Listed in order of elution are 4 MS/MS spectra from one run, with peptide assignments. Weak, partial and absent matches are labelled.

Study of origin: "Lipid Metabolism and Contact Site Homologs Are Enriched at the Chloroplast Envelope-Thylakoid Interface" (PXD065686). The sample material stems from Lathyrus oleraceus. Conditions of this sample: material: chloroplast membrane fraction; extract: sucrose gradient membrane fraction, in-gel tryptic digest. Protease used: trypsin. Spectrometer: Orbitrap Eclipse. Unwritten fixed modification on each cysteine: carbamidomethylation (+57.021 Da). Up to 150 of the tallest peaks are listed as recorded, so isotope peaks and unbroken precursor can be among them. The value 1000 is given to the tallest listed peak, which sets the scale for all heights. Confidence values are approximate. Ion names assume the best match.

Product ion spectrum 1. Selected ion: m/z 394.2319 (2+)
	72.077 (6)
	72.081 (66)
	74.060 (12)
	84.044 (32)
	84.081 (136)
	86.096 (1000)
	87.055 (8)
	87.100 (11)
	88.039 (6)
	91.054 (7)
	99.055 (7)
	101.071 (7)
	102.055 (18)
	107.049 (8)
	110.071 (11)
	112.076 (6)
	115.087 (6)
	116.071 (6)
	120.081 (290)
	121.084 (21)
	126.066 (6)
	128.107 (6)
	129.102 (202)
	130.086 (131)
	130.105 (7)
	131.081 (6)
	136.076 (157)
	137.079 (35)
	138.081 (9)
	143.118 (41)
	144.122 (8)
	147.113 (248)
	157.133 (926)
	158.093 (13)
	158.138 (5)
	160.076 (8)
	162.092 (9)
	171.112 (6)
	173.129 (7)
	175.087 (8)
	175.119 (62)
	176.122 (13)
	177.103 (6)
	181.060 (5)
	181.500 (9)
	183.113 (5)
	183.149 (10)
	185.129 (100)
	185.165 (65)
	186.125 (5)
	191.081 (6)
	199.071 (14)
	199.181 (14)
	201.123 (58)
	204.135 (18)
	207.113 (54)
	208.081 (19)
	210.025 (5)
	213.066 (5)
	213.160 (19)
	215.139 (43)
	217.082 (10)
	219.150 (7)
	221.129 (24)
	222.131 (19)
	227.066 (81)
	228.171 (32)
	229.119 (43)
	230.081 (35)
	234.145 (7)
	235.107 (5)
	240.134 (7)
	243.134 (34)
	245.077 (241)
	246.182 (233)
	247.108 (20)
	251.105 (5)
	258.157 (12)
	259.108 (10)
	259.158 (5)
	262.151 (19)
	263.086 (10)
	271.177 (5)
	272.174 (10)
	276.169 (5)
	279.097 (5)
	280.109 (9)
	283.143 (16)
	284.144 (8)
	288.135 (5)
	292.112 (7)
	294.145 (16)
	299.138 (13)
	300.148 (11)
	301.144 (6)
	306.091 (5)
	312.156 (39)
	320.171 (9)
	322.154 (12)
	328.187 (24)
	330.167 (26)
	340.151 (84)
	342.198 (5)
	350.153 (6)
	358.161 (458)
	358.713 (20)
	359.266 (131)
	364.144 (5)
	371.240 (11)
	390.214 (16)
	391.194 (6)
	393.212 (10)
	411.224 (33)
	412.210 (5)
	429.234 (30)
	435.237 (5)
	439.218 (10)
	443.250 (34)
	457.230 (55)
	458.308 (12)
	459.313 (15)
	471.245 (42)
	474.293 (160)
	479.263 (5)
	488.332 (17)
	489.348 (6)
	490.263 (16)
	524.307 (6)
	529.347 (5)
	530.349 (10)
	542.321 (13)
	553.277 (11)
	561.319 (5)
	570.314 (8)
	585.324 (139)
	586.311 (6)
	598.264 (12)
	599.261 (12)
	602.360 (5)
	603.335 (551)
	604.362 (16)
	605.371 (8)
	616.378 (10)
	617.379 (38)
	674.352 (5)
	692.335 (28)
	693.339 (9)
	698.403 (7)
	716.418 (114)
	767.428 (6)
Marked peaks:
immonium V: 72.08
immonium E-H2O: 84.04
immonium K-NH3: 84.08
immonium L/I: 86.10
immonium L/I iso1: 87.10
immonium D: 88.04
immonium E: 102.06
y1-H2O: 129.10
y1-NH3: 130.09
y1-H2O iso1: 130.11
y1: 147.11
a2: 157.13
a2 iso1: 158.14
b2: 185.13
int LV-CO: 185.17
int DL-CO: 201.12
int LV: 213.16
int LE-CO: 215.14
int ED-CO: 217.08
int ED-H2O: 227.07
y2-H2O: 228.17
int DL: 229.12
int LE: 243.13
int ED: 245.08
y2: 246.18
int DLV: 328.19
int LED-H2O: 340.15
int LED: 358.16
y6++: 358.71
y3: 359.27
int EDLV: 457.23
int LEDL: 471.25
y4: 474.29
y5-H2O: 585.32
y5-NH3: 586.31
y5: 603.34
y6-H2O: 698.40
y6: 716.42
ID: ALEDLVK
Confidence: fairly confident, 95%
Mass error: +0.7 ppm | Observed mass: 786.449 Da | Order taken from the database: none

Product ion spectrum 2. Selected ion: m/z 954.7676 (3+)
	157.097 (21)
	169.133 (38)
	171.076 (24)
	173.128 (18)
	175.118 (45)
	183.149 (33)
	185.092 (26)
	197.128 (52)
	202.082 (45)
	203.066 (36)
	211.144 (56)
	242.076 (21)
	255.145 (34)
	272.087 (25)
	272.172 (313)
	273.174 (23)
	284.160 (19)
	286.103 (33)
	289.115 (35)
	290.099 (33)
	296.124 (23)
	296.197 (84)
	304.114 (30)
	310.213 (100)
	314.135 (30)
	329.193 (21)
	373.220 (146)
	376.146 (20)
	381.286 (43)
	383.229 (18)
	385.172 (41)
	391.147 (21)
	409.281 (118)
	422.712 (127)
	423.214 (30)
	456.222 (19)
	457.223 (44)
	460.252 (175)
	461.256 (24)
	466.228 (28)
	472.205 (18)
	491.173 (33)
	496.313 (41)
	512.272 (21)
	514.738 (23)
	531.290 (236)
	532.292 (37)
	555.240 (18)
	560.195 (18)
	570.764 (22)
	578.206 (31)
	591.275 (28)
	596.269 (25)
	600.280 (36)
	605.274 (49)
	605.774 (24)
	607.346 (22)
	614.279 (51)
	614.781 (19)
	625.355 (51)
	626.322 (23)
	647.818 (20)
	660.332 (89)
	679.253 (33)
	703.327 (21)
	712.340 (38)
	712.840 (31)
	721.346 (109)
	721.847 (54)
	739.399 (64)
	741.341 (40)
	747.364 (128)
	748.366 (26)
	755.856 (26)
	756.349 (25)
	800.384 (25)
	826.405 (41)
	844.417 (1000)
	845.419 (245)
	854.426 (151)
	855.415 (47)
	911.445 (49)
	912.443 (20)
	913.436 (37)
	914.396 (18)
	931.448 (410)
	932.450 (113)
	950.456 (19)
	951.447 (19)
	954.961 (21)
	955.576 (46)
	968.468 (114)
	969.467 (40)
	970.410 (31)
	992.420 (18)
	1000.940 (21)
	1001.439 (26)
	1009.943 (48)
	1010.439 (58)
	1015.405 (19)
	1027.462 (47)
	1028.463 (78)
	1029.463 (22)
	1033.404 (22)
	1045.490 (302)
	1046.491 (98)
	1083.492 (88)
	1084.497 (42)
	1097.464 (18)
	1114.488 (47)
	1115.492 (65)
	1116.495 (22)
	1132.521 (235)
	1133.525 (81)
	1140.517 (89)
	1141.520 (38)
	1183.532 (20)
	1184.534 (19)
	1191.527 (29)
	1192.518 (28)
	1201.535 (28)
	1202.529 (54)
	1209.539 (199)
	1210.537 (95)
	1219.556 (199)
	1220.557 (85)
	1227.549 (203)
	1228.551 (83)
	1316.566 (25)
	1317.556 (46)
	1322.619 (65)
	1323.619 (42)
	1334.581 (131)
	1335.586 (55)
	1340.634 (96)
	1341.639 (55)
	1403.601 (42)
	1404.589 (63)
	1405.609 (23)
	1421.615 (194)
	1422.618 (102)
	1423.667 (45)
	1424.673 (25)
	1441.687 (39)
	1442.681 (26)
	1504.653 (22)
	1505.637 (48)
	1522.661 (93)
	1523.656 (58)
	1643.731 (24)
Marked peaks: none
ID: unidentified
Observed mass: 2861.281 Da

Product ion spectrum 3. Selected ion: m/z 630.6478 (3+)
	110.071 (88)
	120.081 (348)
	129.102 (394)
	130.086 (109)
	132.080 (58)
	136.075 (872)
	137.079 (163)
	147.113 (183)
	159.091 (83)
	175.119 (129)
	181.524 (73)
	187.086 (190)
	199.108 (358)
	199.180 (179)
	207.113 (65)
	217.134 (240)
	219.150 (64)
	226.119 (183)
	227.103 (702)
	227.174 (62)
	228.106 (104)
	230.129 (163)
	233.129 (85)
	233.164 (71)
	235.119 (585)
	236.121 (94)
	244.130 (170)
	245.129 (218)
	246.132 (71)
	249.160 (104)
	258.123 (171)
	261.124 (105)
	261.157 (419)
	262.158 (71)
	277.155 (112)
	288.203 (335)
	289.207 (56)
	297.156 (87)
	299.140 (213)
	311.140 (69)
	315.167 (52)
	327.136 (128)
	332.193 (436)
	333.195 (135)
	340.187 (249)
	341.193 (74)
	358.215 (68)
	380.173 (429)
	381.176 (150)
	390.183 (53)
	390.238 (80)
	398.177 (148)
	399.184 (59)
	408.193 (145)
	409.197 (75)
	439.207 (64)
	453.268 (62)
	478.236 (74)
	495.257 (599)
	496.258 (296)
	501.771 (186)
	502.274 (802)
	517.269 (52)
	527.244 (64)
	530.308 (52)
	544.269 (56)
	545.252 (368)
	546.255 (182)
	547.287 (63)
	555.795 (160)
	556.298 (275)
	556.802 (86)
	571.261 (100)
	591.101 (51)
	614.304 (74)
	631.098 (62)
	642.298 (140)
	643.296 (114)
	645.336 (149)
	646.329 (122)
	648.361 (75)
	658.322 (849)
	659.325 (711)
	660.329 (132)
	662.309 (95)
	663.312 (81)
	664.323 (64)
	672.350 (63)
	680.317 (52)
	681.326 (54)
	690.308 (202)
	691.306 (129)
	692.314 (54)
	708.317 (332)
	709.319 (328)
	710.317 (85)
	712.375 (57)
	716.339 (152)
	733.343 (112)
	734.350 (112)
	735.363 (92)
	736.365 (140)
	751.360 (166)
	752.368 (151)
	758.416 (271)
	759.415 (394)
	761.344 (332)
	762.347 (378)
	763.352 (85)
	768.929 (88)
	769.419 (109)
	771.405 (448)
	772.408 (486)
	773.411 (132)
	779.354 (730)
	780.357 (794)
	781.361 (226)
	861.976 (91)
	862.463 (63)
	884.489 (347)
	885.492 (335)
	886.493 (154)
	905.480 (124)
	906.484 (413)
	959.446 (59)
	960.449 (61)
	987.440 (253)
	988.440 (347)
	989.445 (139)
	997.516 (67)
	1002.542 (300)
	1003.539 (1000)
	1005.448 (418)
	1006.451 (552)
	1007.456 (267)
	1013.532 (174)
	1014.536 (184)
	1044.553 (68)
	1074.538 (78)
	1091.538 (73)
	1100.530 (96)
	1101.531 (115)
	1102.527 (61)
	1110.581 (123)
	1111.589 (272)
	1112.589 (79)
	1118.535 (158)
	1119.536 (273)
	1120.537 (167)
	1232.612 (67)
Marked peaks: none
ID: no confident match
Observed mass: 1888.922 Da
Part of the spectrum fits: HPYFYAPELLYYANK [z=3] - y1 147.11, b2 235.12, y2 261.16, y3 332.19, y4 495.26, b4 545.25, y5 658.32, b5 708.32, y6 771.41, b6 779.35, y7 884.49, b8 1005.45, y8 1013.53, y9 1110.58, b9 1118.54

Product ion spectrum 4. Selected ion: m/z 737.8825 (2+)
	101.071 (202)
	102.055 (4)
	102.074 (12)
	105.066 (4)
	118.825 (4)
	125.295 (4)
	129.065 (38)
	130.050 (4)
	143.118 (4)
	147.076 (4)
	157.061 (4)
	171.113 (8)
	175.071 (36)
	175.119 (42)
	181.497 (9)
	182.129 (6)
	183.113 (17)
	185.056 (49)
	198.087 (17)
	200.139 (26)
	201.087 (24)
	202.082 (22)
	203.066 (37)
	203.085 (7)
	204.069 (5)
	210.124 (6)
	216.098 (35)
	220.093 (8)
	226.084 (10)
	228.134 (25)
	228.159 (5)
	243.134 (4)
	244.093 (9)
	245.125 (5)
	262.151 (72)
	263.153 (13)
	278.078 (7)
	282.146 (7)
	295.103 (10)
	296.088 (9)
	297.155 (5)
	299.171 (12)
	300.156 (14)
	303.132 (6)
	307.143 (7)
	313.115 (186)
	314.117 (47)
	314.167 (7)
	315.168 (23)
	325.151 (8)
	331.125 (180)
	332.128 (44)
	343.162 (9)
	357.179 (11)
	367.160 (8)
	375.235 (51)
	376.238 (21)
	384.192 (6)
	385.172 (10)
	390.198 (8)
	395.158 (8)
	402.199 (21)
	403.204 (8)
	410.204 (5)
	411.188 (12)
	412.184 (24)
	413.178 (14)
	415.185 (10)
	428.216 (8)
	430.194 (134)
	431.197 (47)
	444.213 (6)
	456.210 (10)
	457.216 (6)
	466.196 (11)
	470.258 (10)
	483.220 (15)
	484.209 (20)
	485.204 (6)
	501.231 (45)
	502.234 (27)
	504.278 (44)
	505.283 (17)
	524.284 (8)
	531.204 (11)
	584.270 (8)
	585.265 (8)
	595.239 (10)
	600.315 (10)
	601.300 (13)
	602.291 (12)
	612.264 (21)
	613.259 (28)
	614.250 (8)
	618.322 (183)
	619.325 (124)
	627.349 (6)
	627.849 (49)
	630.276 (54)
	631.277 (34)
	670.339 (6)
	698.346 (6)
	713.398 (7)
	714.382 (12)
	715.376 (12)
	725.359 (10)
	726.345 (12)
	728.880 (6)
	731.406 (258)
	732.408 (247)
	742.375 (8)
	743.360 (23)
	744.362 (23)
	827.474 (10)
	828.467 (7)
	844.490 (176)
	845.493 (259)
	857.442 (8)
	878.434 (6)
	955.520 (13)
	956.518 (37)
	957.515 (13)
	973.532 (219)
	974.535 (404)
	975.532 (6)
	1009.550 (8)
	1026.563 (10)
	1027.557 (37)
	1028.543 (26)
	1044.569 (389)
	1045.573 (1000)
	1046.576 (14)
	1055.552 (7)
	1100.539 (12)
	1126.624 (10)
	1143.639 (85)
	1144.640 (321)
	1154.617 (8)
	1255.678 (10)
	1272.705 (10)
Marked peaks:
immonium Q: 101.07
immonium E: 102.06
immonium Q iso1: 102.07
int VA-CO: 143.12
int VA: 171.11
a2: 175.07
y1: 175.12
b2-H2O: 185.06
int SQ-H2O: 198.09
int QV-CO: 200.14
int AE: 201.09
b2: 203.07
b2 iso1: 204.07
int SQ: 216.10
int NE-H2O: 226.08
int QV: 228.13
int EI: 243.13
int NE: 244.09
y2-NH3: 245.13
y2: 262.15
y2 iso1: 263.15
int VAE-H2O: 282.15
int SQV-H2O: 297.16
int QVA: 299.17
int VAE: 300.16
a3: 303.13
b3-H2O: 313.12
b3-H2O iso1: 314.12
int SQV: 315.17
b3: 331.13
b3 iso1: 332.13
int LNE: 357.18
y3: 375.24
y3 iso1: 376.24
a4: 402.20
a4 iso1: 403.20
b4-H2O: 412.18
int QVAE: 428.22
b4: 430.19
b4 iso1: 431.20
int NEIS: 444.21
b5-H2O: 483.22
b5-NH3: 484.21
b5: 501.23
b5 iso1: 502.23
y4: 504.28
y4 iso1: 505.28
y5-H2O: 600.32
y5-NH3: 601.30
b6-H2O: 612.26
y5: 618.32
y5 iso1: 619.33
y11-H2O++: 627.35
y11-H2O++ iso1: 627.85
b6: 630.28
b6 iso1: 631.28
y6-H2O: 713.40
y6-NH3: 714.38
y6: 731.41
y6 iso1: 732.41
b7: 743.36
b7 iso1: 744.36
y7: 844.49
y7 iso1: 845.49
y8-H2O: 955.52
y8-H2O iso1: 956.52
y8-H2O iso2: 957.52
y8: 973.53
y8 iso1: 974.54
y8 iso2: 975.53
y9-H2O: 1026.56
y9: 1044.57
y9 iso1: 1045.57
y9 iso2: 1046.58
y10: 1143.64
y10 iso1: 1144.64
ID: DSQVAEILNEISR via the M+1 peak
Confidence: fairly confident, 90%
Observed mass: 1473.750 Da (M+1 peak) | Order taken from the database: D1-S2